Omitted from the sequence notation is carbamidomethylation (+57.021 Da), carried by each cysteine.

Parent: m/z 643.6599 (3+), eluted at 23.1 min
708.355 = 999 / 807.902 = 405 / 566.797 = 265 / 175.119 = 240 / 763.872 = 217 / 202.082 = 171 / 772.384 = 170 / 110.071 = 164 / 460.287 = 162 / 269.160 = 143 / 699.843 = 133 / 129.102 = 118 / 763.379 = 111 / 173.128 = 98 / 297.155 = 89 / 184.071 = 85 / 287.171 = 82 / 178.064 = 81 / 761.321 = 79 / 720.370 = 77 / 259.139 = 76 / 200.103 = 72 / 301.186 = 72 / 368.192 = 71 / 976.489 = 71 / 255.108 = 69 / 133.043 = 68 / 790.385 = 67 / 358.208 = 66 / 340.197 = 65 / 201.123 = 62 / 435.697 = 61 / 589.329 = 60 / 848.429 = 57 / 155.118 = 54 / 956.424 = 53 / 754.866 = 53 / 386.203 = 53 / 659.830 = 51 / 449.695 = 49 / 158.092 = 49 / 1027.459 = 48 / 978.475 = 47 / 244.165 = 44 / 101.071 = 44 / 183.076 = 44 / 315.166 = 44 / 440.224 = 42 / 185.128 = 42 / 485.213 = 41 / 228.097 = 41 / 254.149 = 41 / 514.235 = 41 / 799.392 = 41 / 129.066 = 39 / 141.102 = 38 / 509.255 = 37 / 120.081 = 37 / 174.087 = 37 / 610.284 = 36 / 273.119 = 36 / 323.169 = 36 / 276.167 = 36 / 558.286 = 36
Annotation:
  101.071 imm Q
  158.092 y1-NH3
  173.128 internal SL-CO
  174.087 a3
  175.119 y1
  184.071 b3-H2O
  185.128 internal LA
  200.103 internal AQ
  201.123 internal SL
  202.082 b3
  259.139 y2-NH3
  276.167 y2
  287.171 a4
  297.155 b4-H2O
  315.166 b4
  358.208 a5
  368.192 b5-H2O
  386.203 b5
  440.224 internal PADR
  460.287 y4
  558.286 y9-NH3 2+
  566.797 y9 2+
  589.329 y5
  659.830 y11 2+
  699.843 y12-NH3 2+
  708.355 y12 2+
  720.370 y6
  763.379 y13-H2O 2+
  763.872 y13-NH3 2+
  772.384 y13 2+
  799.392 y14-NH3 2+
  807.902 y14 2+
  848.429 y7
  976.489 y8
Possible sequences:
* GGSLAQPADRQQMEALTR 99%
Mods: none | Molecular formula: C78H133N27O28S | Monoisotopic mass: 1927.9534 Da | Precursor mass error: +2.3 ppm | Intensity explained: 71% | Bond coverage: 13 of 17 | From protein: C-type lectin domain family 11 member A (CLEC11A, Q9Y240) | Taxon: Homo sapiens

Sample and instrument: This one is from Homo sapiens. Recorded for this sample: strain: normal human dermal fibroblasts (primary); material: cell culture supernatant (secreted proteins); treatment: untreated control; method: label-free DDA, Q Exactive. The sample was digested using trypsin. MS/MS fragmentation: HCD.